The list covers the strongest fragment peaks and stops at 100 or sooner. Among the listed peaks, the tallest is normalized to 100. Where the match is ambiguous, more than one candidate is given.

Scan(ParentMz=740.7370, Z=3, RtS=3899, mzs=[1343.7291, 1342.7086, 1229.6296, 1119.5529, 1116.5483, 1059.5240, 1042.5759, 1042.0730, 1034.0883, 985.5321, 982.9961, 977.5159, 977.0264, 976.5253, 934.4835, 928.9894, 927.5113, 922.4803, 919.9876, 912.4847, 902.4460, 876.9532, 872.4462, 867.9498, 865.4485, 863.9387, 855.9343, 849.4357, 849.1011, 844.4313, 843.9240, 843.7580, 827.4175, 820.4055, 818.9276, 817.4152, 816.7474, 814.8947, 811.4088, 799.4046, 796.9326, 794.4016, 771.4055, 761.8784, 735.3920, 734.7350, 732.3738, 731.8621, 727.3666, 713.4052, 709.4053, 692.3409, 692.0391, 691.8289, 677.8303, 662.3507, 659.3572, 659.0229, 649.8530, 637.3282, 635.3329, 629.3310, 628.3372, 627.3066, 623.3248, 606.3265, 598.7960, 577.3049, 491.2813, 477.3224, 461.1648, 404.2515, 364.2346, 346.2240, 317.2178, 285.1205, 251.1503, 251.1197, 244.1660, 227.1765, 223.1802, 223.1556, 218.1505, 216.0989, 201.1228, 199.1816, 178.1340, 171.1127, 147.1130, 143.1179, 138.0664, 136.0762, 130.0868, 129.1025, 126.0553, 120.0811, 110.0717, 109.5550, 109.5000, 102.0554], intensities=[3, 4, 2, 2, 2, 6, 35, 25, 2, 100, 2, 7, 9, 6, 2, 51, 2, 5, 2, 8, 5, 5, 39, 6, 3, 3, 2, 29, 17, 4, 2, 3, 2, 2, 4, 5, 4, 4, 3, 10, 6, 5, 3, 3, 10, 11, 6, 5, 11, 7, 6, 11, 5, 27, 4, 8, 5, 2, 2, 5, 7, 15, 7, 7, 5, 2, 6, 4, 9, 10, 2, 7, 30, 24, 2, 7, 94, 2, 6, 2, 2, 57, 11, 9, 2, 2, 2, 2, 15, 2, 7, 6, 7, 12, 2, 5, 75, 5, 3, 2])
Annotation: 110.07 imm(H), 129.10 y1-H2O+, 130.09 y1-NH3+, 143.12 internal-IG-CO, 147.11 y1+, 171.11 internal-IG, 199.18 internal-LI-CO, 201.12 y2-NH3+, 218.15 y2+, 223.16 a2+, 227.18 internal-LI, 251.15 b2+, 317.22 y3+, 346.22 b3-H2O+, 364.23 b3+, 404.25 y4+, 477.32 b4+, 491.28 y5+, 628.34 y6+, 649.85 y13++, 734.74 parent-H2O+++, 794.40 y16++, 796.93 b16++, 843.92 y17++, 844.43 y17++ isotope, 863.94 y18-NH3++, 872.45 y18++, 919.99 y19-H2O++, 928.99 y19++, 976.53 y20-H2O++, 977.03 y20-NH3++, 985.53 y20++, 1042.07 y21++, 1042.58 y21++ isotope
First choice: HLIIGVSSDRGLCGAIHSSVAK (0.99)
Modifications: none
Theoretical neutral mass: 2219.1845 Da
Intensity explained: 64%
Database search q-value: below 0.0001
Neutral mass: 2219.189 Da
Order not fixed by the main ion series: S7-D9, R10-I16

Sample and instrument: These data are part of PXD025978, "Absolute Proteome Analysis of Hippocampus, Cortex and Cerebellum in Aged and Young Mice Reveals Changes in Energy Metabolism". The sample analysed here came from Mus musculus. Label-free total protein approach proteomics comparing young (1 month) and aged (22 month) mouse brains. Hippocampus, frontal cortex and cerebellum from five animals per age group were analysed to assess age-related changes in energy metabolism and neurotransmission proteins. The sample: strain: C57BL/10J; extract: SDS lysate, MED FASP LysC and trypsin digest. The digest was prepared with trypsin. Data were collected with HCD fragmentation on Q Exactive HF.